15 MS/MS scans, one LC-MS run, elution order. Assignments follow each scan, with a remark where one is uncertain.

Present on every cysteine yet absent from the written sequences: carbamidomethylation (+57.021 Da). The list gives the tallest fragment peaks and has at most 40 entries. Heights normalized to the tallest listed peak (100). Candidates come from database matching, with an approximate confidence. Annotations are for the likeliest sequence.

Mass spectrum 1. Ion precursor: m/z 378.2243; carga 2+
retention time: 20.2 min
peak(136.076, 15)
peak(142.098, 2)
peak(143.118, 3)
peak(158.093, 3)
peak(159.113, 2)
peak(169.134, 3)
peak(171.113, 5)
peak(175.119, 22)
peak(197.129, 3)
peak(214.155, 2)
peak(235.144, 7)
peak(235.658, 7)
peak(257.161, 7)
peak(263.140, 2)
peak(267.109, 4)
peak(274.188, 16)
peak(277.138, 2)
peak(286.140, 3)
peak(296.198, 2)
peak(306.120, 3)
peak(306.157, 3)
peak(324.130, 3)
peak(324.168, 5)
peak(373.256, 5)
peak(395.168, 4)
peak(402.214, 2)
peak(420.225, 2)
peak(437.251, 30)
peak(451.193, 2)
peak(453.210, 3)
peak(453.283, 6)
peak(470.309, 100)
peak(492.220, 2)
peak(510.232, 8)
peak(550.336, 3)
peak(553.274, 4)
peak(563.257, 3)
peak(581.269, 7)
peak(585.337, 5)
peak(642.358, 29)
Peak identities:
y1: 175.12
y2: 274.19
y3: 373.26
y4: 470.31
y4++: 235.66
y5: 585.34
y6: 642.36
b2: 171.11
b3: 286.14
y1-NH3: 158.09
y2-NH3: 257.16
y4-NH3: 453.28
a2: 143.12
int(PV-CO): 169.13
int(PV): 197.13
int(PVV): 296.20
Hits:
1. IGDPVVR 0.99

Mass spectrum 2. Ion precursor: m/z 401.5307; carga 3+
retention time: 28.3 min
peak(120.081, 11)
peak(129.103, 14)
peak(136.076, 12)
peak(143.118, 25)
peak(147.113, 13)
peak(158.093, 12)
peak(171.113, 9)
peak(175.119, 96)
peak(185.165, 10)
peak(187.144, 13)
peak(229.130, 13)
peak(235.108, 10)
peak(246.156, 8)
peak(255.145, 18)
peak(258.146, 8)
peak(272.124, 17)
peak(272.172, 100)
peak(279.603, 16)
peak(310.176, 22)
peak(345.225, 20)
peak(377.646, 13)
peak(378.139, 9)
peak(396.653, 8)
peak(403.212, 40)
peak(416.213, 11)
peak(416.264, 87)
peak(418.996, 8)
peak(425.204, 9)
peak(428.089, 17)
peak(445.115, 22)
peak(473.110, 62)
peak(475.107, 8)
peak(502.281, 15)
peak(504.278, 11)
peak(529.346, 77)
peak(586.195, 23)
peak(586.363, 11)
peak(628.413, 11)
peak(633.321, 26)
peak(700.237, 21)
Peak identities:
y1: 147.11
y2: 310.18
y3: 425.20
b2: 258.15
b4: 416.21
y1-H2O: 129.10
imm F: 120.08
imm Y: 136.08
Hits:
1. KETGVDFDYK at M+1 0.85

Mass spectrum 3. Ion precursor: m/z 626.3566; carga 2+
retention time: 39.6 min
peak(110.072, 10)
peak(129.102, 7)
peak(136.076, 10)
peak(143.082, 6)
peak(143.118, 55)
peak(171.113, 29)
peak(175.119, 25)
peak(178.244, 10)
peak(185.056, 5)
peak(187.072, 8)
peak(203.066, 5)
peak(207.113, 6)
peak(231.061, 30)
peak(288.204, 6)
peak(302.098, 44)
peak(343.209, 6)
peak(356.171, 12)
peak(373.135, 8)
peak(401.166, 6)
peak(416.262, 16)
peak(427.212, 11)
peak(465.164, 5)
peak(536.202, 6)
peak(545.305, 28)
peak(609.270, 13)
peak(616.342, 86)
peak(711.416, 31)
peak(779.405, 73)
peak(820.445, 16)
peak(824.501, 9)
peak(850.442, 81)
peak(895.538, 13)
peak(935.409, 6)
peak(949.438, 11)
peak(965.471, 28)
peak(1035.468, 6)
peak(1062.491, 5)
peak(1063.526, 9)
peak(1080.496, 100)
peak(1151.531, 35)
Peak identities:
y1: 175.12
y6: 711.42
y7: 824.50
y8: 895.54
b3: 356.17
b4: 427.21
imm H: 110.07
Hits:
1. AFHALPPLQTR at M+1 0.80

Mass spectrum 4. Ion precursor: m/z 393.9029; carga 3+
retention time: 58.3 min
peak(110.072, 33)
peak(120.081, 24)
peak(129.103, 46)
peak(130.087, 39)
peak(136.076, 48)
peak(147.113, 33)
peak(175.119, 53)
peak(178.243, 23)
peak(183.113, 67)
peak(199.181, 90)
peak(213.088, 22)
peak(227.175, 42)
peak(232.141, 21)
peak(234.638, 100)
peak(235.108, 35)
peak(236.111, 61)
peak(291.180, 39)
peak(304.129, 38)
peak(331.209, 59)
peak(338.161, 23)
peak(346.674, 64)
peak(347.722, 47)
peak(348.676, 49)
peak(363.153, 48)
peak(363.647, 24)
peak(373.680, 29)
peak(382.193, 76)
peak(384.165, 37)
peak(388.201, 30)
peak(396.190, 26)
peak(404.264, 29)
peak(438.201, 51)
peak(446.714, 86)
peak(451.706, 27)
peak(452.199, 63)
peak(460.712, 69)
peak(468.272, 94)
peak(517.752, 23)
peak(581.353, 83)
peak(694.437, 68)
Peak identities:
y1: 175.12
y2: 232.14
y3: 331.21
y4: 468.27
y4++: 234.64
y5: 581.35
y5++: 291.18
y6: 694.44
y6++: 347.72
y7++: 404.26
imm H: 110.07
Hits:
1. EEIILLHVGR at M+1 0.99

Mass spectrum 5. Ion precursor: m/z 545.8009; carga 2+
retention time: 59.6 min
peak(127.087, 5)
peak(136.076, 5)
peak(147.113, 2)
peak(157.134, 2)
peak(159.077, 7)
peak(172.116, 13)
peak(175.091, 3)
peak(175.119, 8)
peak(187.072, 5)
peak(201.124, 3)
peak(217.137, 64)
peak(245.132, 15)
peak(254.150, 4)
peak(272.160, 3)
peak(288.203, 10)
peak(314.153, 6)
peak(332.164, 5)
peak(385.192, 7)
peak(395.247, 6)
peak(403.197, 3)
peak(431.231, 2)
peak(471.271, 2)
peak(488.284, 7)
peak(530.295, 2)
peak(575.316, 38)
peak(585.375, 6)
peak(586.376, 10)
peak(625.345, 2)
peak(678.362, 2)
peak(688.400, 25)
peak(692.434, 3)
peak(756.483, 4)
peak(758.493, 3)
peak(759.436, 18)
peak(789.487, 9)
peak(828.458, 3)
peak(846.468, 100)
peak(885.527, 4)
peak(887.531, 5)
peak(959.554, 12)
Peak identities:
y1: 175.12
y2: 288.20
y4: 488.28
y5: 575.32
y6: 688.40
y7: 759.44
y8: 846.47
y9: 959.55
b2: 245.13
b3: 332.16
b4: 403.20
y8-H2O: 828.46
y9-H2O++: 471.27
b3-H2O: 314.15
b4-H2O: 385.19
a2: 217.14
int(SA): 159.08
int(LS): 201.12
int(LSA-H2O): 254.15
int(LSA): 272.16
Hits:
1. MLSAISAELR 0.99

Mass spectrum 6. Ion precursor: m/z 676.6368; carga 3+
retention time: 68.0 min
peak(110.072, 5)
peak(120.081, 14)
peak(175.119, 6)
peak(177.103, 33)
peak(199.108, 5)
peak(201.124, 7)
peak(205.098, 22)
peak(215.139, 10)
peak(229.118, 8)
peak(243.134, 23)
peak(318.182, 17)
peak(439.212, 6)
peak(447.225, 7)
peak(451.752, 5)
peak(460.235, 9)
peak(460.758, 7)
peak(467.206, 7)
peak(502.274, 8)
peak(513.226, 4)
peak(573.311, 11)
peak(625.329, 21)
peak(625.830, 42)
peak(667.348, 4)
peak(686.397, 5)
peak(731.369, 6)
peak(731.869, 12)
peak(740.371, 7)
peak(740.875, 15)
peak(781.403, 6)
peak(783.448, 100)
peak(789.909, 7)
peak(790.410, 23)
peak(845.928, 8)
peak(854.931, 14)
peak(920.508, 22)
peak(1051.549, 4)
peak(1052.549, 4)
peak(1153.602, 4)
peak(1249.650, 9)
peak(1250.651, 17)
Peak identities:
y1: 175.12
y4: 460.24
y9++: 513.23
imm H: 110.07
imm F: 120.08
Hits:
1. FPGLHGMFDPEDSHPGMR at M+1 0.60

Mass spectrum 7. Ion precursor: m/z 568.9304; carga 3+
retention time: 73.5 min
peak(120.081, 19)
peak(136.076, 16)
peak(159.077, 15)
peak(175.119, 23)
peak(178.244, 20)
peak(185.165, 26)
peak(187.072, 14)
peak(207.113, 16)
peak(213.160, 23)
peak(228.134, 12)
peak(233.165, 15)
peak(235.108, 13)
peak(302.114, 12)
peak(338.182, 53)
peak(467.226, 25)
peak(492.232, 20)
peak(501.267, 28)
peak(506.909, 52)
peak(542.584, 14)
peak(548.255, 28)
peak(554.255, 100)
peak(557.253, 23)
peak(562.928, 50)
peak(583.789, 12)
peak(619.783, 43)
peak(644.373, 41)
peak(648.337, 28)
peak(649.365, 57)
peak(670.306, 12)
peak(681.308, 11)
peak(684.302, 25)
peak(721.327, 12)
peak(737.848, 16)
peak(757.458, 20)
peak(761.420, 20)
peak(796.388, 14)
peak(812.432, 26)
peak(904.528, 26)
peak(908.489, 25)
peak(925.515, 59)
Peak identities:
y1: 175.12
y2: 338.18
y3: 467.23
y13+++: 506.91
b2: 187.07
a2: 159.08
parent-H2O+++: 562.93
imm Y: 136.08
Hits:
1. GELQTIGATTIDEYR + a calcium ion in place of two protons (+37.947 Da) (site open) 0.40

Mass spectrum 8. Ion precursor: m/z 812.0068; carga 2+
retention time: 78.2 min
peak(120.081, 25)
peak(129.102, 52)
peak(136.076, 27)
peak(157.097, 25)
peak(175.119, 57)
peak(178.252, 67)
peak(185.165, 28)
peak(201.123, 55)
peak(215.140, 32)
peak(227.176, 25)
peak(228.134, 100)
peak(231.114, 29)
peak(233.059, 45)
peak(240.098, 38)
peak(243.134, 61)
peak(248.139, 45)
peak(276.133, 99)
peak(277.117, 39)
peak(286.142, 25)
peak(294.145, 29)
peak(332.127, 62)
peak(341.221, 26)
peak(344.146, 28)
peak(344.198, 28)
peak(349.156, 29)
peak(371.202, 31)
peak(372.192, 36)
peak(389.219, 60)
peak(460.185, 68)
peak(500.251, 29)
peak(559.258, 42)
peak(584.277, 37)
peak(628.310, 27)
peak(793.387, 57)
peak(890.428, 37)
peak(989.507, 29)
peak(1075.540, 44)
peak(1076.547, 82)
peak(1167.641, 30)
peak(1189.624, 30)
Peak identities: no ion series assigned
Hits: no reliable match

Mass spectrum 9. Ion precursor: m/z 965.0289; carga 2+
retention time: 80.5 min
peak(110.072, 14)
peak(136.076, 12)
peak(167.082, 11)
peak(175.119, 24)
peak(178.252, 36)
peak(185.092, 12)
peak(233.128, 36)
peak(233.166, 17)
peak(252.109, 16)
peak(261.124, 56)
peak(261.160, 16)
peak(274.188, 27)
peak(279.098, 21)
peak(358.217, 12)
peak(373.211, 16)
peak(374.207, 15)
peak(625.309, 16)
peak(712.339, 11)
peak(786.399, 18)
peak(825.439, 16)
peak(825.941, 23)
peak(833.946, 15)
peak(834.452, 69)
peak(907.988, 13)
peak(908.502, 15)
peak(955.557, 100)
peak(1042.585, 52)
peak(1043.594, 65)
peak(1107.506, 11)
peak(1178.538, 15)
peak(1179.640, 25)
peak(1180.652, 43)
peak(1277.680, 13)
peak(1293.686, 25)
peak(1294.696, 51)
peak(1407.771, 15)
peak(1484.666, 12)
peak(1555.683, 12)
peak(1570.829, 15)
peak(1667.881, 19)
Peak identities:
y1: 175.12
y2: 274.19
y9: 955.56
y10: 1042.59
y11: 1179.64
y12: 1294.70
y13: 1407.77
y14: 1570.83
y15: 1667.88
y15++: 834.45
y16++: 907.99
b2: 261.16
b3: 358.22
y15-H2O++: 825.44
y15-NH3++: 825.94
b12-H2O: 1293.69
a2: 233.17
int(SP-H2O): 167.08
int(SP): 185.09
int(PY-CO): 233.13
int(PY): 261.12
int(PYI): 374.21
imm H: 110.07
imm Y: 136.08
y10 isotope: 1043.59
y11 isotope: 1180.65
Hits:
1. LFPYIN[Deamidated]HSPGAITLEVR at M+1 0.80
2. LFPYINHSPGAITLEVR at M+2 0.05

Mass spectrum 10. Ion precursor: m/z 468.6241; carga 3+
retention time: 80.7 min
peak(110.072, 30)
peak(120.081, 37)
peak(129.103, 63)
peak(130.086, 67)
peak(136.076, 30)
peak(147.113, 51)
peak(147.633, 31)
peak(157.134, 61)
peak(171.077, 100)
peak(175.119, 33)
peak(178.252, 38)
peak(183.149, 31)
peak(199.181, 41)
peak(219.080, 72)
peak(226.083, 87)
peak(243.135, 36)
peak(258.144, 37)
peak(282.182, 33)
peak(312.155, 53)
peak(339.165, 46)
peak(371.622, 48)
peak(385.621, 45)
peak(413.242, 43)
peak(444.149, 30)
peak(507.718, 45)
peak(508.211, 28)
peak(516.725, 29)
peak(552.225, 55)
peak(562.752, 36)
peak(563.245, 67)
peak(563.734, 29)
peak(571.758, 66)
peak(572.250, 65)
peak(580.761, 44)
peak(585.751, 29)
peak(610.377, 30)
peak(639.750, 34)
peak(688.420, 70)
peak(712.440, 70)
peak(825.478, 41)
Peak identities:
y1: 175.12
y6: 688.42
y7: 825.48
y7++: 413.24
y11++: 610.38
b3: 282.18
a2: 157.13
imm H: 110.07
Hits:
1. ALPLALHGVIMLR 0.85

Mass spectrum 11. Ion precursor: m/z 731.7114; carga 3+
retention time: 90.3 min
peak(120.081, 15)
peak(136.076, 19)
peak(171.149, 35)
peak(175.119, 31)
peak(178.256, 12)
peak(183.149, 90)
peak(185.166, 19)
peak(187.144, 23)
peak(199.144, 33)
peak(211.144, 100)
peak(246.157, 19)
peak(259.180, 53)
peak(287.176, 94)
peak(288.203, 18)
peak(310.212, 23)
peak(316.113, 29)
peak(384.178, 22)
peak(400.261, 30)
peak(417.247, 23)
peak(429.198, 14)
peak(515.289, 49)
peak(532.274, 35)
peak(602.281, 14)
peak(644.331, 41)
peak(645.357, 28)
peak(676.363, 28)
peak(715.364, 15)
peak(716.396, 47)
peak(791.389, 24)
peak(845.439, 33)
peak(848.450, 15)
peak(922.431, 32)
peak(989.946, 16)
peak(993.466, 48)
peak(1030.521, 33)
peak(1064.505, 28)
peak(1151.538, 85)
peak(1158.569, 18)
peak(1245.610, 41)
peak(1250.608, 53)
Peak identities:
y1: 175.12
y2: 288.20
y3: 417.25
y4: 532.27
y5: 645.36
y6: 716.40
y7: 845.44
y9: 1030.52
y11: 1158.57
y12: 1245.61
b2: 199.14
b8: 848.45
a2: 171.15
int(EAID): 429.20
imm Y: 136.08
Hits:
1. VVVSTYQAVSGAGQEAIDELR at M+1 0.99

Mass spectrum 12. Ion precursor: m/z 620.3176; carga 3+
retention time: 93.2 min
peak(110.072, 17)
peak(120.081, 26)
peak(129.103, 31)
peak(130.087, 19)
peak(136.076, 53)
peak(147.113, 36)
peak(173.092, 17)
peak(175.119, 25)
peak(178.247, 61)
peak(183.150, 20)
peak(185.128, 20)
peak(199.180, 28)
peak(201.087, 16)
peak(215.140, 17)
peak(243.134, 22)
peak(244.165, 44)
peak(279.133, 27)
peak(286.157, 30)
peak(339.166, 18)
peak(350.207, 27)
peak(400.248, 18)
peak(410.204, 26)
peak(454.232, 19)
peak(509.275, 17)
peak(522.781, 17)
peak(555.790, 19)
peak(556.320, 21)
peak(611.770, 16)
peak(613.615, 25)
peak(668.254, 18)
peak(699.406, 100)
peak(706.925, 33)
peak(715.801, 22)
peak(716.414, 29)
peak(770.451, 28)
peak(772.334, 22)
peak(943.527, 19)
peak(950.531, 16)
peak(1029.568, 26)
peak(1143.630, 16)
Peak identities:
y1: 147.11
y2: 244.17
y6: 716.41
y9: 943.53
y1-H2O: 129.10
y1-NH3: 130.09
Hits:
1. LMQEVGADAGGIDLMLPK at M+1 0.45
2. LMQ[Deamidated]EVGADAGGIDLMLPK 0.10

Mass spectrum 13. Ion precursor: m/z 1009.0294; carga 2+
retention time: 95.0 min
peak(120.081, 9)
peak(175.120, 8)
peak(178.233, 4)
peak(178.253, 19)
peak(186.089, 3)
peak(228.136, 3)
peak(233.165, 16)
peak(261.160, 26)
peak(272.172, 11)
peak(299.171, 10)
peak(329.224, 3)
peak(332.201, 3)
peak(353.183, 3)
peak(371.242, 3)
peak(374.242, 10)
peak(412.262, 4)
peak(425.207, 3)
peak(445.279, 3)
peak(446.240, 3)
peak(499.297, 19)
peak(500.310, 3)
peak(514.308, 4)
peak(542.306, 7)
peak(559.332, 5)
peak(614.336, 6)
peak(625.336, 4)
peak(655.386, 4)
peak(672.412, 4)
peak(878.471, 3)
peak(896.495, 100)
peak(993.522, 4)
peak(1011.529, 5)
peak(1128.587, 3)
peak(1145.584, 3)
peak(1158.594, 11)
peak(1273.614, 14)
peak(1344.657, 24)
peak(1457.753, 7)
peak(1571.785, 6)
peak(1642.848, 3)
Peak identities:
y1: 175.12
y2: 272.17
y3: 371.24
y4: 499.30
y5: 614.34
y8: 896.50
y9: 1011.53
y10: 1158.59
y11: 1273.61
y12: 1344.66
y13: 1457.75
y14: 1571.79
y15: 1642.85
y16++: 878.47
b2: 261.16
b3: 374.24
b4: 445.28
b5: 559.33
b6: 672.41
y9-H2O: 993.52
b5-NH3: 542.31
b6-NH3: 655.39
a2: 233.17
int(AN): 186.09
int(NL): 228.14
int(LAN): 299.17
int(PGKDQV): 625.34
imm F: 120.08
Hits:
1. FLLANLADFDPGKDQVPR at M+1 0.99

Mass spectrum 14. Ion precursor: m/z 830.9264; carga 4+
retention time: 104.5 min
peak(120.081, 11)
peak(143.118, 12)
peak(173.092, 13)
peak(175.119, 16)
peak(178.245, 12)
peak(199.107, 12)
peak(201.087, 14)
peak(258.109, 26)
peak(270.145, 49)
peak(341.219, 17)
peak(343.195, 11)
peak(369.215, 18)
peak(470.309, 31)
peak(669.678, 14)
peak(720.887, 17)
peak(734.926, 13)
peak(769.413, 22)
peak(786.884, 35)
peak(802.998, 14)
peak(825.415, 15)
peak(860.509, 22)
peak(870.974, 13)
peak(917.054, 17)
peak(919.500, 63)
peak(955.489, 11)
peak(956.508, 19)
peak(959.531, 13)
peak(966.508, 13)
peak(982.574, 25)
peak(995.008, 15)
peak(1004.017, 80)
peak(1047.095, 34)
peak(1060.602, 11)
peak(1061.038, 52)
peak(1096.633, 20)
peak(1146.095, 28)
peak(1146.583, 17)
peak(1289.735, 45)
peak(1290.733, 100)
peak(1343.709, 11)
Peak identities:
y1: 175.12
y13++: 734.93
y16++: 870.97
y25++: 1343.71
Hits:
1. YLGTAQEGSLAEEMVTGNPVIQAHIDHLLGR at M+1 0.55

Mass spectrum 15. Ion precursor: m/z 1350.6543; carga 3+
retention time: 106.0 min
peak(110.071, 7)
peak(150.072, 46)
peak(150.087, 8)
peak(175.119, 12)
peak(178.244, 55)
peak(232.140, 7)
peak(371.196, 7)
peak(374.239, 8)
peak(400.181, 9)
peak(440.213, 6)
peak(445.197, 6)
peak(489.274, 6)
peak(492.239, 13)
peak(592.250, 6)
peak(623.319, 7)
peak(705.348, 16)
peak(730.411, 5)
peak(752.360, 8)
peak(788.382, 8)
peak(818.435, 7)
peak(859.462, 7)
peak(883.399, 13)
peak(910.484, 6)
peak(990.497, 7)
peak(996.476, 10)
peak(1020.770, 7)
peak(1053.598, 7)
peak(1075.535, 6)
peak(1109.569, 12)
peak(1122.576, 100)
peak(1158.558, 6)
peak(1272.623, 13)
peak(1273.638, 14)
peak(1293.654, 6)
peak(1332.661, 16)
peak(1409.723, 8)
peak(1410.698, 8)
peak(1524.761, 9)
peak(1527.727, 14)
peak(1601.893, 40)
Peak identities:
y1: 175.12
y2: 232.14
y5: 623.32
y6: 752.36
y7: 883.40
y8: 996.48
y9: 1109.57
y10: 1272.62
y11++: 705.35
y26++: 1527.73
b4: 400.18
b21-NH3++: 1075.54
imm H: 110.07
Hits:
1. EAQAVASLSHPN[Deamidated]VVSIYDVGQEDDLHYLIMEYVEGR at M+2 0.65
2. EAQAVASLSHPNVVSIYDVGQ[Deamidated]EDDLHYLIMEYVEGR at M+2 0.20

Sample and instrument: The origin of the sample is Moorella thermoacetica ATCC 39073. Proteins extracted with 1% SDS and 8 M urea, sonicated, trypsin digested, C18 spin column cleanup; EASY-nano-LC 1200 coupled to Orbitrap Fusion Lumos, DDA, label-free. The sample: strain: ATCC 39073. Peptides were produced with trypsin as the protease. Recorded with HCD fragmentation (instrument: Orbitrap Fusion Lumos).